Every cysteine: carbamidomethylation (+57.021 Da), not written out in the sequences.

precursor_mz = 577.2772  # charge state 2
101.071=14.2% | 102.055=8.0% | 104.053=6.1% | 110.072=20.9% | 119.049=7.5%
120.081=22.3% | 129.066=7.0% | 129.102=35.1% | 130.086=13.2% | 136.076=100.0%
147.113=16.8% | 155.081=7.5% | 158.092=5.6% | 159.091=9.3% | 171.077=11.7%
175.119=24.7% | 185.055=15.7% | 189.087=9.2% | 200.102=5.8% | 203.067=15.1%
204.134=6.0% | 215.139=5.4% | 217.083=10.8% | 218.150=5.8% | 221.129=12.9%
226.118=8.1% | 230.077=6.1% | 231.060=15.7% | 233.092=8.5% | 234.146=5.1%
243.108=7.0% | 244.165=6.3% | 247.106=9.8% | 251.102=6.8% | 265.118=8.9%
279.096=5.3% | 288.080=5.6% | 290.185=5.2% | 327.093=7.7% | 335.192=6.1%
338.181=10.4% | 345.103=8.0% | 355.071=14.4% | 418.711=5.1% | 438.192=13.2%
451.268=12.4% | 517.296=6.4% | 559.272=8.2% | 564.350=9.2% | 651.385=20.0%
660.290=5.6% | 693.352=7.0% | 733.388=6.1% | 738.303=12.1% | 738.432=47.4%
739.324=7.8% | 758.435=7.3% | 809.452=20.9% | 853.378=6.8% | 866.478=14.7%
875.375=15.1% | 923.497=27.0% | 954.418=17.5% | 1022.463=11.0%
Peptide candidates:
  DN(deam)GGASSILYR, 0.95
PTMs: deamidation on N2; Chemical formula: C48H76N14O19; Precursor error: -1.1 ppm; Explained intensity: 37%; Bonds covered: 8 of 10; Protein match: Beta-2-syntrophin (Sntb2, Q61235); Position in protein: 452-462; Observed mass: 1152.540 Da; Stretches of unproven order: D1-N2, A5-S6
Annotation: 136.076 [Imm-Y] | 158.092 [y1-NH3] | 175.119 [y1] | 203.067 [a2] | 230.077 [N(deam)GG internal] | 231.060 [b2] | 288.080 [b3] | 327.093 [b4-H2O] | 338.181 [y2] | 345.103 [b4] | 451.268 [y3] | 564.350 [y4] | 651.385 [y5] | 809.452 [y7] | 866.478 [y8] | 923.497 [y9]

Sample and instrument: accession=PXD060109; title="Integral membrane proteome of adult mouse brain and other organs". The sample analysed here came from Mus musculus. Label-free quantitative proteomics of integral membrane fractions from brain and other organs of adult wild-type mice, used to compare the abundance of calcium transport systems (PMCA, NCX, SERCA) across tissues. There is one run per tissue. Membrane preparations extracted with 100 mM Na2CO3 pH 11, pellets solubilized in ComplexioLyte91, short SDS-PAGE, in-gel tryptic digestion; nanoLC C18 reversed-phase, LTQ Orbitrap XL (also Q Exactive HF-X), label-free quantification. Conditions of this sample: genotype: wild type; material: bladder; extract: integral membrane fraction (carbonate-extracted); time: adult. Cleavage enzyme: trypsin.